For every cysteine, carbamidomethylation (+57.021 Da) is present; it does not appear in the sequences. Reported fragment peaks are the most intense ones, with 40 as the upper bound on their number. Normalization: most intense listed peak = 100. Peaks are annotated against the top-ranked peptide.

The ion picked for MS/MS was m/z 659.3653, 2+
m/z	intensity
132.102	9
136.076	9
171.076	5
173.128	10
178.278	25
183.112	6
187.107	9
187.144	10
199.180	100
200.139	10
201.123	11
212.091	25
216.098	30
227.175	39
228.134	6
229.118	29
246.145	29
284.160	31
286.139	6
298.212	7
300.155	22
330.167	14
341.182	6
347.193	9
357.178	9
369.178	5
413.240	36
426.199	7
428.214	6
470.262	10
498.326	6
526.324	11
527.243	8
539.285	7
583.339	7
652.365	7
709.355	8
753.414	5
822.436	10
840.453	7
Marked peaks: 132.10: y1; 246.15: y2; 347.19: y3; 227.18: b2; 298.21: b3; 413.24: b4; 526.32: b5; 583.34: b6; 228.13: y2-18; 229.12: y2-17; 330.17: y3-17; 652.37: b7-18; 753.41: b8-18; 840.45: b9-18; 199.18: a2; 498.33: a5; 173.13: internal-SI-28; 183.11: internal-SI-18; 201.12: internal-SI; 216.10: internal-TN; 286.14: internal-DLG; 300.16: internal-IAD; 357.18: internal-ADLG
Best hit: LIADLGSTSITNL
How sure: high, 99%
Formula: C57H100N14O21; Monoisotopic mass: 1316.7187 Da; Mass error: -2.0 ppm; Intensity explained: 68%; Precursor neutral mass: 1316.716 Da; Residues the ladder does not order: S7-I10

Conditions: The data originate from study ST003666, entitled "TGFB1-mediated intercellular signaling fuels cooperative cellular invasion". The sample was sourced from Homo sapiens. Conditions of this sample: material: conditioned medium; strain: leader subpopulation. The proteins had been digested by trypsin. These are HCD spectra acquired on Thermo Orbitrap Fusion Lumos Tribrid.